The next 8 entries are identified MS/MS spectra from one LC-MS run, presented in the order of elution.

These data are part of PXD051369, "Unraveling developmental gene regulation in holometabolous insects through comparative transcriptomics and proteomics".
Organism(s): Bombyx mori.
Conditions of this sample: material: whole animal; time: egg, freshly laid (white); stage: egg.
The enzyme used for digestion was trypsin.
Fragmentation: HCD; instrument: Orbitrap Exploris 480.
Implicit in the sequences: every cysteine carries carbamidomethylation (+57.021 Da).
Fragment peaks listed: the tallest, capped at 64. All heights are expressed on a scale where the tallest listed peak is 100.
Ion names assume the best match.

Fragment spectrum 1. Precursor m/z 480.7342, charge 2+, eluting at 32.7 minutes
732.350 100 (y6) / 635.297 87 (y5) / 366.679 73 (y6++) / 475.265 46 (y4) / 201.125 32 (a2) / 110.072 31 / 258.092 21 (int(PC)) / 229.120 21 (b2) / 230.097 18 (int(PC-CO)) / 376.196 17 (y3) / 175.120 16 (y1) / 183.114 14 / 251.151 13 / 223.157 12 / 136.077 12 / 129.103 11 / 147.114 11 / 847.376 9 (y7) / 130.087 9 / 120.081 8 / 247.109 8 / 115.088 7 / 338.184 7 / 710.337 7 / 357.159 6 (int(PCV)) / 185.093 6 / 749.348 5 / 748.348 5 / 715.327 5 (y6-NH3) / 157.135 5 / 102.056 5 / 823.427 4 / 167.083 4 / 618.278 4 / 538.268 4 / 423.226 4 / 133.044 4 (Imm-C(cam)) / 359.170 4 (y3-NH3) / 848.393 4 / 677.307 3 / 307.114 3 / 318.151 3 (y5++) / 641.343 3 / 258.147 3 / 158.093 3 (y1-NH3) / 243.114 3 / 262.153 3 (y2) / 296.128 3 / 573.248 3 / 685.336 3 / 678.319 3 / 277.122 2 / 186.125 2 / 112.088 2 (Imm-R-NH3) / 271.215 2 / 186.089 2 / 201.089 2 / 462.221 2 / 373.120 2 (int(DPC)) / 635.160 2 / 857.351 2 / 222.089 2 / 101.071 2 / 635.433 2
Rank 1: IDPCVNSR
Conf.: almost certain
PTMs: only the fixed ones; Monoisotopic mass: 959.4495 Da; Precursor error: +4.6 ppm
Likely interfering peptide: HLTGEFEK [z=2] - y1 147.114, b2 251.151, y3 423.226, b5 538.268, b6 685.336, y6 710.337, y7 823.427

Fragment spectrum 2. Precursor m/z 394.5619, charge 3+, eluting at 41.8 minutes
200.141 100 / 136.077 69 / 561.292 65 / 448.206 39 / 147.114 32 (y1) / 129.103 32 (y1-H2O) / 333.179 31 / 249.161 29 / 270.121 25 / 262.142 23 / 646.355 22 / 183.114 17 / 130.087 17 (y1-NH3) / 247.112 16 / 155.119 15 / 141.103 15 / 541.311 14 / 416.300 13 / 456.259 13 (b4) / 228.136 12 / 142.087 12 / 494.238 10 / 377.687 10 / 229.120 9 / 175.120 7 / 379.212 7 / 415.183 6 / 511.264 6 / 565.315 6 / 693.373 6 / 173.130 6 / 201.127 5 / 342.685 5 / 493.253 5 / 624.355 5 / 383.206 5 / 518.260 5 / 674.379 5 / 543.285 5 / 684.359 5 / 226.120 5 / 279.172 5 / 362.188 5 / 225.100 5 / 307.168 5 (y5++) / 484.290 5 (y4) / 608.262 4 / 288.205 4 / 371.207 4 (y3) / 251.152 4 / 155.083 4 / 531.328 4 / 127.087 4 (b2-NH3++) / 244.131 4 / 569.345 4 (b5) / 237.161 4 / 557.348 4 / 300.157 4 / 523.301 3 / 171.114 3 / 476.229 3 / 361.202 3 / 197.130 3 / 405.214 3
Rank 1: RLGELEISHK
Conf.: highly likely
PTMs: none; Monoisotopic mass: 1180.6564 Da; Precursor error: +6.3 ppm; Organism: Bombyx mori

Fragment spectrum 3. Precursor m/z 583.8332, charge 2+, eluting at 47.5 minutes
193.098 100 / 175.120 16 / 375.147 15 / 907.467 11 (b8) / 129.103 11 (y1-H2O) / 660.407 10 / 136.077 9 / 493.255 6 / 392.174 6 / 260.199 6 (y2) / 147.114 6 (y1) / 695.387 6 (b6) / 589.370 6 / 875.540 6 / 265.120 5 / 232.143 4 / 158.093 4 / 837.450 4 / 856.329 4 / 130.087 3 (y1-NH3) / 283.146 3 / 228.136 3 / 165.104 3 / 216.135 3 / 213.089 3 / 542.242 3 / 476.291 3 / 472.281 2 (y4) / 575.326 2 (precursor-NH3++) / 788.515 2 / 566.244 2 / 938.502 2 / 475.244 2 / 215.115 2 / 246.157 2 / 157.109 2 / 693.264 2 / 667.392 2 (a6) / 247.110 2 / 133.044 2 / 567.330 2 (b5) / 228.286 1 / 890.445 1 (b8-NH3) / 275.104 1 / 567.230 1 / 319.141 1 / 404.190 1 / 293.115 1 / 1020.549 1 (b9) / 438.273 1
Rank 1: RPELAQPDLK
Conf.: highly likely
PTMs: none; Monoisotopic mass: 1165.6455 Da; Precursor error: +5.4 ppm; Organism: Bombyx mori

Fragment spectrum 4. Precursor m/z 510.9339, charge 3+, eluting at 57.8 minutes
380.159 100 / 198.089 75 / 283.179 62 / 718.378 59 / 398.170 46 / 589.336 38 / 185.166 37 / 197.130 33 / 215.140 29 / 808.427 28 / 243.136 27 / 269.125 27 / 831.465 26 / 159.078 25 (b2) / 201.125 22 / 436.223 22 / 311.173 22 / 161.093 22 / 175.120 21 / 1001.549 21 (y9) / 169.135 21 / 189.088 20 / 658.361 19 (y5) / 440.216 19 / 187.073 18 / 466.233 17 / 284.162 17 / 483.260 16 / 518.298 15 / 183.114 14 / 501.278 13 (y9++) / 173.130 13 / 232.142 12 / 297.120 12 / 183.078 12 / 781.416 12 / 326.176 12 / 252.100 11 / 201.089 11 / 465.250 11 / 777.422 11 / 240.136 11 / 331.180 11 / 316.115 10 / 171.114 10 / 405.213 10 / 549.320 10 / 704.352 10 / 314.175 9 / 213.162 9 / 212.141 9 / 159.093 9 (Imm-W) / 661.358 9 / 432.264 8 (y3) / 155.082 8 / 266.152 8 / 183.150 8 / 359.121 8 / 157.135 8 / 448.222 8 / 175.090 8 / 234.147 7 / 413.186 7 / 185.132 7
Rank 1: TGEEIGGTKPEWVK
Conf.: highly likely
PTMs: none; Monoisotopic mass: 1529.7726 Da; Precursor error: +4.8 ppm

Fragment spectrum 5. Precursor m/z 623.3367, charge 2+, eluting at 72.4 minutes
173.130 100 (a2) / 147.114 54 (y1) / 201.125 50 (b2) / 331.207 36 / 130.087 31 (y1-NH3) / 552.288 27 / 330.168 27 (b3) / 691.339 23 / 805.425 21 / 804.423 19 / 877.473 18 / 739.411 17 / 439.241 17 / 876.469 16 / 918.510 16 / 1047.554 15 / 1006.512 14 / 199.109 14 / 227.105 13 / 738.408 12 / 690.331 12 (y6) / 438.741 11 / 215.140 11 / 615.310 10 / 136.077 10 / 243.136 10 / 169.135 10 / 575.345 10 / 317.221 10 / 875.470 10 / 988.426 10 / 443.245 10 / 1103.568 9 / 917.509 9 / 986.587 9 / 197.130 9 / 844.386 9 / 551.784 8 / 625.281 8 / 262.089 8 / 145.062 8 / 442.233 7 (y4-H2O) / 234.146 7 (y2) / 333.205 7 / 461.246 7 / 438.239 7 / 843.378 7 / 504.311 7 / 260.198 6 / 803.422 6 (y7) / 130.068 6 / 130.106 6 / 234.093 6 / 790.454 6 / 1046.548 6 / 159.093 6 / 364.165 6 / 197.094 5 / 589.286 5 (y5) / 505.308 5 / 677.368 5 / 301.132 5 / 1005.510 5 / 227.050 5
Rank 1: SLELITEEPSK
Conf.: almost certain
PTMs: none; Monoisotopic mass: 1244.6500 Da; Precursor error: +7.1 ppm; Organism: Bombyx mori

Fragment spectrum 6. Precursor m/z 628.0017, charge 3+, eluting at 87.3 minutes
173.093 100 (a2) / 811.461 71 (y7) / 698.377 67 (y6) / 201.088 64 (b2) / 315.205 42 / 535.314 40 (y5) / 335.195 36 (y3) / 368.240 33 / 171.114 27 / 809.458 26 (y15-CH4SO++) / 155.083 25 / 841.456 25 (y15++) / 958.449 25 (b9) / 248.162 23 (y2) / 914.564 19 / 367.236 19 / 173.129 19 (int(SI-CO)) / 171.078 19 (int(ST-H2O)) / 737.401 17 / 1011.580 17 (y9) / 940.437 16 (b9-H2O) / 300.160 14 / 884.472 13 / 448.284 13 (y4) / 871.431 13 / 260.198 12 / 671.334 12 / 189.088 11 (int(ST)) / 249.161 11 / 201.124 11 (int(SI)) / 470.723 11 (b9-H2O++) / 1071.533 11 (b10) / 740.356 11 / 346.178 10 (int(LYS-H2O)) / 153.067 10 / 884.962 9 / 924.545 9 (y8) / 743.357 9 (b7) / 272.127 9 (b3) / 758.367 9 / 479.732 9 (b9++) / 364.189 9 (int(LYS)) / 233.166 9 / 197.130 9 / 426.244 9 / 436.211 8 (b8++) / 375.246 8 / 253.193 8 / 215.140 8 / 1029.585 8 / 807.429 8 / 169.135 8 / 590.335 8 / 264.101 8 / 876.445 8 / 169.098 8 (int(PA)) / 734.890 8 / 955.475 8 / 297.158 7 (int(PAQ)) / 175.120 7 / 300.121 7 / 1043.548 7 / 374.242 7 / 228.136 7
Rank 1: AEAM(ox)RPAQSILYSLSTK
Conf.: almost certain
PTMs: oxidation on M4; Monoisotopic mass: 1880.9666 Da; Precursor error: +8.8 ppm; Organism: Bombyx mori

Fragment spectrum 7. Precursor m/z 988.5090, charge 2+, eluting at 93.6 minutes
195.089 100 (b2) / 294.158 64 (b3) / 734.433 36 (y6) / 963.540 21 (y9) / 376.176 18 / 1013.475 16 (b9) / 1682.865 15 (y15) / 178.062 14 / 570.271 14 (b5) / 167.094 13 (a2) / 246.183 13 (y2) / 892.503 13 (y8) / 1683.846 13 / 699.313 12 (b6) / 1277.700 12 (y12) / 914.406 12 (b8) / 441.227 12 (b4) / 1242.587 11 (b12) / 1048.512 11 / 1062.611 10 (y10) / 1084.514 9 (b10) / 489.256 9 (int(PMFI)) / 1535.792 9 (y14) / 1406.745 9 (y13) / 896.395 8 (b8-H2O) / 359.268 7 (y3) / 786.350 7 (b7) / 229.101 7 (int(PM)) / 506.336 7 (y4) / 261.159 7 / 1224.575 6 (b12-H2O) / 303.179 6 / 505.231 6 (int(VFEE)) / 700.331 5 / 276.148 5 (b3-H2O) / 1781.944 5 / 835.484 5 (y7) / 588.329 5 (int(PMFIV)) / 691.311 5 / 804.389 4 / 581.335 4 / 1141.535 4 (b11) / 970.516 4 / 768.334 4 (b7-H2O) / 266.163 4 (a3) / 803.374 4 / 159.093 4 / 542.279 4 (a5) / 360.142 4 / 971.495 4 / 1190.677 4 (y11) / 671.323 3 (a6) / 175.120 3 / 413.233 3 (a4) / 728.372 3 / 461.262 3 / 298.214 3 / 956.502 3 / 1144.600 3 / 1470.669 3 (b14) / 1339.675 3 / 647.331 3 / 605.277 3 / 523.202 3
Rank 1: GHVFEESQVAGTPMFIVK
Conf.: almost certain
PTMs: none; Monoisotopic mass: 1974.9873 Da; Precursor error: +8.2 ppm

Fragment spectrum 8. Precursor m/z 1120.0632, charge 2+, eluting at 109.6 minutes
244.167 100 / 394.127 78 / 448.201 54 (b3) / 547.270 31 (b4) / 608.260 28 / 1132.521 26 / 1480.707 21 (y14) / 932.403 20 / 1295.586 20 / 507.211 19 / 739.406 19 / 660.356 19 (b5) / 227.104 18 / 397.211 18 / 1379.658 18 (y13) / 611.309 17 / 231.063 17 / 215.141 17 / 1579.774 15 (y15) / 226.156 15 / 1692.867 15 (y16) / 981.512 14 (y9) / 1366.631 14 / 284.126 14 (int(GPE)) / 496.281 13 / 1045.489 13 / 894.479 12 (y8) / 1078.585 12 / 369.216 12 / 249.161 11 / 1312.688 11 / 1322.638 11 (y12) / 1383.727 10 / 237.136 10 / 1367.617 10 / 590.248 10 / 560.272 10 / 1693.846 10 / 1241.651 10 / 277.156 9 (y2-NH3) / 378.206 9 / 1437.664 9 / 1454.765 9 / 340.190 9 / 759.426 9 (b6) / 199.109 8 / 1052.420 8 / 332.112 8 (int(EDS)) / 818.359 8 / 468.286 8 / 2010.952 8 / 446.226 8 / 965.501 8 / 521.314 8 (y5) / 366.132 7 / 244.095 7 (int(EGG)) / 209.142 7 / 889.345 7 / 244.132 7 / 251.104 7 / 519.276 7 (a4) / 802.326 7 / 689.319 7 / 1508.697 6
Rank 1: YFHVIVTGPEDSPFEGGLFK
Conf.: highly likely
PTMs: none; Monoisotopic mass: 2238.0997 Da; Precursor error: +5.4 ppm; Organism: Bombyx mori
Likely interfering peptide: DDYLTPEGLVDKPELYAAAYSLNEENSDPK [z=3] - b2 231.063, y2 244.167, b3 394.127, y4 446.226, b4 507.211, y5 560.272, b5 608.260, y6 689.319, y7 818.359, y8 932.403, y9 1045.489, y10 1132.521, y11 1295.586, y12 1366.631, y13 1437.664, y14 1508.697, y18 2010.952